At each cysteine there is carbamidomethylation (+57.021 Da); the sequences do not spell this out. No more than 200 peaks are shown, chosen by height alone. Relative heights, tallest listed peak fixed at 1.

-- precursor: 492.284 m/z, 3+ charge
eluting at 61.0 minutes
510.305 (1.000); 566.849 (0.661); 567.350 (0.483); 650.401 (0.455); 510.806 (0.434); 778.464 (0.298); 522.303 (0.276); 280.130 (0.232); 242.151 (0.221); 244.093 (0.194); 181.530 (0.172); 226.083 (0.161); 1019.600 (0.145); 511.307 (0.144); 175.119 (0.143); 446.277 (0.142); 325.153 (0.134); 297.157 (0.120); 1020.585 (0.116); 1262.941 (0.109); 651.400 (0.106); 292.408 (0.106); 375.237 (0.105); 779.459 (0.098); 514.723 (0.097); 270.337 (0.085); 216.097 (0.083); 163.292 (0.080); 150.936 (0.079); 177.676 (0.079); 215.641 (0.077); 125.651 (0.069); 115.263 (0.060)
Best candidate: ENVLGALQKFSLR (99%)
Mods: none
Chemical formula: C66H111N19O19
Matched intensity: 77%
Bonds covered: 9 of 12
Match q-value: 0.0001
Protein: LisH domain-containing protein ARMC9 (ARMC9, Q7Z3E5)
Protein positions: 433-445
Precursor neutral mass: 1473.830 Da
Order not shown by the fragments: E1-N2, G5-A6, S11-L12
Interpreted peaks: [(510.31, "y9++"), (566.85, "y10++"), (567.35, "y10++ isotope"), (650.40, "y5"), (510.81, "y9++ isotope"), (778.46, "y6"), (522.30, "y4"), (242.15, "int(LQ)"), (244.09, "b2"), (226.08, "b2-H2O"), (1019.60, "y9"), (511.31, "y9++ 2nd isotope"), (175.12, "y1"), (446.28, "y7++"), (325.15, "b3-H2O"), (651.40, "y5 isotope"), (375.24, "y3"), (216.10, "a2")]

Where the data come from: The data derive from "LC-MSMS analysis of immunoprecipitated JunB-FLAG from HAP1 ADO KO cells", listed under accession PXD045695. Organism: Homo sapiens. Sample conditions: strain: HAP1; material: cells; genotype: ADO knockout, transfected with JUNB-FLAG plasmid; health: chronic myelogenous leukemia derived cell line; treatment: non-targeting control siRNA; dose: 25 nM siRNA; medium: IMDM; extract: JUNB-FLAG immunoprecipitation (Flag-Trap), Arg-C digest. Measured on Orbitrap Eclipse (HCD).